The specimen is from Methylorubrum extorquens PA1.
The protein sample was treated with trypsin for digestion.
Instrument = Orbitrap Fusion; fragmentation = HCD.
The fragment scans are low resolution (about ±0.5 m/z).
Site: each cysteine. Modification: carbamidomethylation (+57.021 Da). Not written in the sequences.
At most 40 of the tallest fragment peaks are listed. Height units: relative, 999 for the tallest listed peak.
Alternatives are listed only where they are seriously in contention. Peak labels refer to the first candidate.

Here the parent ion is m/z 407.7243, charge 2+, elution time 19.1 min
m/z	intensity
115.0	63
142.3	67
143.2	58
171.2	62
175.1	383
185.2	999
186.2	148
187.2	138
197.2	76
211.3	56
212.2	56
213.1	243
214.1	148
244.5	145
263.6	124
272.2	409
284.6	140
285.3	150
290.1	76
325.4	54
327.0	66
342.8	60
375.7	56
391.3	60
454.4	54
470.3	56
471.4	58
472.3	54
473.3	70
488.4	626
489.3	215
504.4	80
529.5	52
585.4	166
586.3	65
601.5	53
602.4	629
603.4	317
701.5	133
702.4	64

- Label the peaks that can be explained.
  - y1, 175.1
- a2, 185.2
- b2, 213.1
- y4^2+, 244.5
- y2, 290.1
- y3, 391.3
- y4-H2O, 470.3
- y4, 488.4
- y4 13C, 489.3
- y5-NH3, 585.4
- y5-NH3 13C, 586.3
- y5, 602.4
- y5 13C, 603.4
- y6, 701.5
- y6 13C, 702.4

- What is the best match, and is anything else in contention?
  IVNPTDR
Conf.: 0.99
Other contenders: none in contention

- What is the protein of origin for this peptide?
  Arginine--tRNA ligase (argS, A9W7L3), residues 546 to 552.

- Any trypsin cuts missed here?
  No missed cleavages.

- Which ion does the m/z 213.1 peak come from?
  Ion: b2. m/z: 213.1. Corresponds to the first 2 residues (IV), charge 1+.

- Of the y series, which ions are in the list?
  y1, y2, y3, y4, y5 and y6.